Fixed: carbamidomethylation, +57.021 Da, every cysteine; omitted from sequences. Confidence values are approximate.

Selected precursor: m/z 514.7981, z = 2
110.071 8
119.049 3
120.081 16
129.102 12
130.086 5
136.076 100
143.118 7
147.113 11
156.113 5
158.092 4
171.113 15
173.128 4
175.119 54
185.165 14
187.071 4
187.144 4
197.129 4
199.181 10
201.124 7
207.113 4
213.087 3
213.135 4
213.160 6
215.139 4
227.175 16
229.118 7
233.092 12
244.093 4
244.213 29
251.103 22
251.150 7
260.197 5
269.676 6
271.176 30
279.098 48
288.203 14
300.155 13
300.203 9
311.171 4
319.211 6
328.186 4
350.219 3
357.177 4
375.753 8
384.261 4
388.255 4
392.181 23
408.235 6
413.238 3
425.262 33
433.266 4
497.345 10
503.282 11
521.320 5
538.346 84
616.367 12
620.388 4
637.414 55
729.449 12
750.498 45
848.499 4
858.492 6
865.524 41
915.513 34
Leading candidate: YDLVLHLR, probability 0.99
PTMs: none
Mass error: +0.2 ppm
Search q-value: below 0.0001
Observed mass: 1027.582 Da
Labelled peaks:
110.071	imm H
136.076	imm Y
158.092	y1-NH3
175.119	y1
185.165	internal LV-CO
201.124	internal DL-CO
213.160	internal LV
229.118	internal DL
251.103	a2
251.150	internal LH
269.676	y4²⁺
271.176	y2-NH3
279.098	b2
288.203	y2
319.211	y5²⁺
328.186	internal DLV
350.219	internal VLH
375.753	y6²⁺
392.181	b3
408.235	y3-NH3
425.262	y3
433.266	y7²⁺
521.320	y4-NH3
538.346	y4
620.388	y5-NH3
637.414	y5
750.498	y6
848.499	y7-NH3
865.524	y7

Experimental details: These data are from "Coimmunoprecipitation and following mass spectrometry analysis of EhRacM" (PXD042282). Organism(s): Entamoeba histolytica HM-1:IMSS. Experimental condition: strain: HM-1:IMSS; material: trophozoites; genotype: empty vector (pEhEx-HA mock); treatment: DSP crosslinking; medium: BIS medium; extract: anti-HA co-immunoprecipitation eluate. The peptides come from proteins digested with trypsin. Spectrometer: Orbitrap Fusion Lumos.